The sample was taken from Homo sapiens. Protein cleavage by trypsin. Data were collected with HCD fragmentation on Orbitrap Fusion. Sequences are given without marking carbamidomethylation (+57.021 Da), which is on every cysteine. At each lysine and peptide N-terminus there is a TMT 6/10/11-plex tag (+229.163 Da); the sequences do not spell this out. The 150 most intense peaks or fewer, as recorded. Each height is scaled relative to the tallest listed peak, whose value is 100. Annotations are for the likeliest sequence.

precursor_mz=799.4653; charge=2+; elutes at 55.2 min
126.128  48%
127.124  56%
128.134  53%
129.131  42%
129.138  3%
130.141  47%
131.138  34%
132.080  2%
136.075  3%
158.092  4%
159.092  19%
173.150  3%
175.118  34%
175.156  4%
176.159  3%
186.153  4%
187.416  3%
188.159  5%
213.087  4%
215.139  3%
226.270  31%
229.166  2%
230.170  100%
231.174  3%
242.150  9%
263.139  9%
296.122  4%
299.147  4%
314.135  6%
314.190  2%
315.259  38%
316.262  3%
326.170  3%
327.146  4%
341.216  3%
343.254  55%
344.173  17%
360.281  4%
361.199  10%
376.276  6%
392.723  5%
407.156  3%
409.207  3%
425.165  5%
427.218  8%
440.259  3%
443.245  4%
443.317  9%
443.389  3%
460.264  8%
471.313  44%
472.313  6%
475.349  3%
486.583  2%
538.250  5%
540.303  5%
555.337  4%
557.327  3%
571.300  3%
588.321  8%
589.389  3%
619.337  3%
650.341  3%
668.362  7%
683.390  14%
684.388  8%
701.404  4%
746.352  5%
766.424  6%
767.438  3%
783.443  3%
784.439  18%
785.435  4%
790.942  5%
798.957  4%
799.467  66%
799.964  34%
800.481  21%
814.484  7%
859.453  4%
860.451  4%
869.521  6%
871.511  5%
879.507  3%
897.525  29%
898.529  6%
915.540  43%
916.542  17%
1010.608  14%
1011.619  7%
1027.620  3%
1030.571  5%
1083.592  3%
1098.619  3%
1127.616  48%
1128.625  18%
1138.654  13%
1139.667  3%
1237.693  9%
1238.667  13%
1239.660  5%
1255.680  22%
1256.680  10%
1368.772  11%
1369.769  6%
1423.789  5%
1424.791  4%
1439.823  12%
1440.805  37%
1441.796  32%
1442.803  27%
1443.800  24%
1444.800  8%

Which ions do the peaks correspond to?
- reporter ion, 126.128
- reporter ion, 127.124
- reporter ion, 128.134
- reporter ion, 129.131
- reporter ion, 129.138
- reporter ion, 130.141
- reporter ion, 131.138
- y(1)-17, 158.092
- Imm-W, 159.092
- y(1), 175.118
- int. PD, 213.087
- int. TI, 215.139
- cleaved tag, 230.170
- cleaved tag M+1, 231.174
- int. IQ, 242.150
- int. PDT-18, 296.122
- int. PDT, 314.135
- a(1), 315.259
- a(1) M+1, 316.262
- int. IQV, 341.216
- b(1), 343.254
- y(2)-17, 344.173
- y(2), 361.199
- int. PDTI, 427.218
- y(3)-17, 443.245
- a(2), 443.317
- y(3), 460.264
- b(2), 471.313
- b(2) M+1, 472.313
- int. PDTII, 540.303
- y(4)-17, 571.300
- y(4), 588.321
- y(10)-18(2+), 619.337
- int. PDTIIQ, 668.362
- b(4), 683.390
- b(4) M+1, 684.388
- y(5), 701.404
- b(5)-18, 766.424
- b(5), 784.439
- parent-17(2+), 790.942
- parent(2+), 799.467
- parent(2+) M+1, 799.964
- y(6), 814.484
- a(6), 869.521
- b(6)-18, 879.507
- b(6), 897.525
- b(6) M+1, 898.529
- y(7), 915.540
- y(7) M+1, 916.542
- b(7), 1010.608
- b(7) M+1, 1011.619
- y(8), 1030.571
- y(9), 1127.616
- y(9) M+1, 1128.625
- b(8), 1138.654
- b(8) M+1, 1139.667
- y(10)-17, 1238.667
- y(10)-17 M+1, 1239.660
- y(10), 1255.680
- y(10) M+1, 1256.680
- b(10), 1423.789
- b(10) M+1, 1424.791

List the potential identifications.
IQPDTIIQVWR
Reliability: almost certain, 99%
Close rivals: n/a

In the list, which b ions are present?
b1, b2, b4, b5, b6, b7, b8 and b10.

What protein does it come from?
Beta-hexosaminidase subunit alpha (HEXA, P06865), residues 383 to 393.

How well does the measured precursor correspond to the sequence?
Taking 799.4668 as the calculated m/z, the error equals -1.9 ppm.

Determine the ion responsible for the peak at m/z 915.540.
Peak at m/z 915.540, assigned y(7): the last 7 residues (TIIQVWR), charge 1+.